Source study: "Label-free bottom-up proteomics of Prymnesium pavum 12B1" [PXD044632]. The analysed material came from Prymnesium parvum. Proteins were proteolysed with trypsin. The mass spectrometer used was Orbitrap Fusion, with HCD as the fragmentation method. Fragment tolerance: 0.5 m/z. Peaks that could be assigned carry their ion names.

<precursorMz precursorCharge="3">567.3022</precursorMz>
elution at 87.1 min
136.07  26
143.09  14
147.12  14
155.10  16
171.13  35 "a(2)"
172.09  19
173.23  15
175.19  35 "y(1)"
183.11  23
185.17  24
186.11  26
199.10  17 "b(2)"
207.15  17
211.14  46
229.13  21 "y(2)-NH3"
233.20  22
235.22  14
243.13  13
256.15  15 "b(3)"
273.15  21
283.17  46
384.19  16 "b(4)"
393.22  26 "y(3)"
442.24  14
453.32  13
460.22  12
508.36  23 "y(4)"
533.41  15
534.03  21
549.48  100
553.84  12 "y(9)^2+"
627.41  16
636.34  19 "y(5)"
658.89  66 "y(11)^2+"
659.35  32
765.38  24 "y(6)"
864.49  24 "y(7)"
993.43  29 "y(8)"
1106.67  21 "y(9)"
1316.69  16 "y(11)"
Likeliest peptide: TPGQPLIEVEKDFAR
Reliability: very strong, 99%
Monoisotopic mass: 1698.8941 Da
Error: -5.5 ppm
Explained intensity: 41%
Cleavages seen: 11 of 14
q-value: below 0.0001
Measured neutral mass: 1698.885 Da
Residues the ladder does not order: T1-P2, P5-L6, F13-A14